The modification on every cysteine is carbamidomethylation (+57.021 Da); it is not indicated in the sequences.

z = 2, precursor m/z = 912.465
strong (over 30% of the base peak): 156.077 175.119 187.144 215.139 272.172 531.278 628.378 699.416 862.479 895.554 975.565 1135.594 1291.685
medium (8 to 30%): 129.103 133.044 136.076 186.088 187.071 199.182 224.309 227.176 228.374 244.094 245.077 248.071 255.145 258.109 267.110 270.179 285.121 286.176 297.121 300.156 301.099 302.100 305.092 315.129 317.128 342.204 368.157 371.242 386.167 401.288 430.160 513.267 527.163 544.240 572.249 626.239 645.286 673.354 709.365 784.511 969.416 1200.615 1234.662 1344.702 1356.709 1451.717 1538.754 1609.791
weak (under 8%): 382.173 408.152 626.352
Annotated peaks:
immonium C(cam)	133.044
immonium Y	136.076
y1	175.119
a2	187.144
b2	215.139
internal-SC	248.071
y2-17	255.145
y2	272.172
b3	286.176
internal-SCG	305.092
internal-CGV	317.128
y3	371.242
b6-18	572.249
y6	628.378
y7	699.416
y8	862.479
y9	975.565
y10	1135.594
y11	1234.662
y12	1291.685
y13	1451.717
y14	1538.754
y15	1609.791
Assignment: TLASCGVCLYAGSLVPR
P(correct): 99%
Modified residues: only the fixed ones | Elemental formula: C78H130N22O24S2 | Intensity explained: 61% | Bond coverage: 13 of 16 | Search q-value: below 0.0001 | Protein: Precorrin-4 C(11)-methyltransferase (cobM, A0ABY6I4G3) | Position in protein: 23-39 | Observed mass: 1822.915 Da | Residues whose order the peaks leave open: T1-L2, G12-L14

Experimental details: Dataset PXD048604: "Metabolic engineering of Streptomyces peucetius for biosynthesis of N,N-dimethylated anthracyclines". In terms of species, the sample is from Streptomyces peucetius subsp. caesius. Digestion of the proteins employed trypsin. MS2 spectra: HCD, acquired on Q Exactive HF.